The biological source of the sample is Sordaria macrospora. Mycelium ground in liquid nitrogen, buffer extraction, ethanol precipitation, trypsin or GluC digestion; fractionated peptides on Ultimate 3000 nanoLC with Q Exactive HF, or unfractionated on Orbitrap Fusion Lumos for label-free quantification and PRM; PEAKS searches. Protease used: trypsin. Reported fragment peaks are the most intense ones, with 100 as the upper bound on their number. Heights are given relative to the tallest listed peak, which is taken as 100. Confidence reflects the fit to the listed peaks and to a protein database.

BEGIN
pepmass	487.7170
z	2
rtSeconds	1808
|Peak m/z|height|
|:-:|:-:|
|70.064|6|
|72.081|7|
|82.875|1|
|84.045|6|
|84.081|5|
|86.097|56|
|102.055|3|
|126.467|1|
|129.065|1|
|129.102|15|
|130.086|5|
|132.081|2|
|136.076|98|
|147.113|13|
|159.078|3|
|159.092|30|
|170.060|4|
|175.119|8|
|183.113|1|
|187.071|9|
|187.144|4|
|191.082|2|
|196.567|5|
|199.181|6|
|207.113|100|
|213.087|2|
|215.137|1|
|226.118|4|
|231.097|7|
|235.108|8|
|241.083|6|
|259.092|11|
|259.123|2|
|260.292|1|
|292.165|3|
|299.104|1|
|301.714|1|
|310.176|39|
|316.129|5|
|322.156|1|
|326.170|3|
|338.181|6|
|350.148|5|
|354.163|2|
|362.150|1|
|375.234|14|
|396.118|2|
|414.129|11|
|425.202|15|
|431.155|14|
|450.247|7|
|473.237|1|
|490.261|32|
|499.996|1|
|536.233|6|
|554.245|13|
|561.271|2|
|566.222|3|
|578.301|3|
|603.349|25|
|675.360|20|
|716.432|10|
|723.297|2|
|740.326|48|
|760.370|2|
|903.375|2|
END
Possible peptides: {"AYWEDYK": "99%"}
Chemical formula: C47H59N9O14
Share of listed intensity explained: 59%
Backbone bonds with an ion: 5 of 6
From protein: Uncharacterized protein (SMACR_02017, A0A8S9A101)
Position in protein: 514-520
Peak assignments:
mz,ion
84.045,E-H2O immonium
84.081,K-NH3 immonium
102.055,E immonium
129.102,y1-H2O
130.086,y1-NH3
136.076,Y immonium
147.113,y1
159.092,W immonium
207.113,a2
235.108,b2
292.165,y2-H2O
310.176,y2
316.129,internal-WE
322.156,internal-YW-CO
350.148,internal-YW
362.150,y5-NH3++
425.202,y3
431.155,internal-WED
536.233,y4-H2O
554.245,y4
723.297,y5-NH3
740.326,y5
Probable second peptide in the scan: EEIIDTVR (2+), giving y1 175.119, b2 259.092, y3 375.234, y4 490.261, y5 603.349, y6 716.432